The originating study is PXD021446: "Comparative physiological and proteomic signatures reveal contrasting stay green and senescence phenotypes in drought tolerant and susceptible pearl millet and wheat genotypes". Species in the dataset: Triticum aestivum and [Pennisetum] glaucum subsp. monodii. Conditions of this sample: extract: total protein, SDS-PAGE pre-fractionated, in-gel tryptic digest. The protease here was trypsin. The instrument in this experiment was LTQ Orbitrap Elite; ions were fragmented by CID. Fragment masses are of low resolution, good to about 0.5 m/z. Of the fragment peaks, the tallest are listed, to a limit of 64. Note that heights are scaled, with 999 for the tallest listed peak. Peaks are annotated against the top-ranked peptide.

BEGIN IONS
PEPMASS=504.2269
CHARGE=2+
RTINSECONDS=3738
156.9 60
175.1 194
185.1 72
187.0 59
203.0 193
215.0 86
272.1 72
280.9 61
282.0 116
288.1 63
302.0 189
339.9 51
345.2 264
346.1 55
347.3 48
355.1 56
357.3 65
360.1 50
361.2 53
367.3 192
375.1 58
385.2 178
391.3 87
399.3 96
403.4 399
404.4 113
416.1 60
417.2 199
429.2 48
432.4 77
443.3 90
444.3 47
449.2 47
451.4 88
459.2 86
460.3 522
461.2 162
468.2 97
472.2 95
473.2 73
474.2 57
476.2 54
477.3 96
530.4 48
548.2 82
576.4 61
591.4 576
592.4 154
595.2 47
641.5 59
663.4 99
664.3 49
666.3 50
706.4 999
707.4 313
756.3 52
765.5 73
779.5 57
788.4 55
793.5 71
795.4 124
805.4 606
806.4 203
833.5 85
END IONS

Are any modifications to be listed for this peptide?
No modifications to list.

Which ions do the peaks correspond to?
175.1 = a2+ or y1+, 185.1 = b2-H2O+, 203.0 = b2+, 302.0 = b3+, 345.2 = y3+, 403.4 = y7++, 417.2 = b4+, 443.3 = y4-NH3+, 460.3 = y4+, 461.2 = y4+ M+1, 548.2 = b5+, 591.4 = y5+, 592.4 = y5+ M+1, 706.4 = y6+, 707.4 = y6+ M+1, 788.4 = y7-NH3+, 805.4 = y7+, 806.4 = y7+ M+1

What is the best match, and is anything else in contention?
SDVDMDGIR
Match probability: 0.99

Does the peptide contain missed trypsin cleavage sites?
The peptide contains none.

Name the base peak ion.
You are looking at y6+ at m/z 706.4, which corresponds to the last 6 residues (DMDGIR), charge 1+.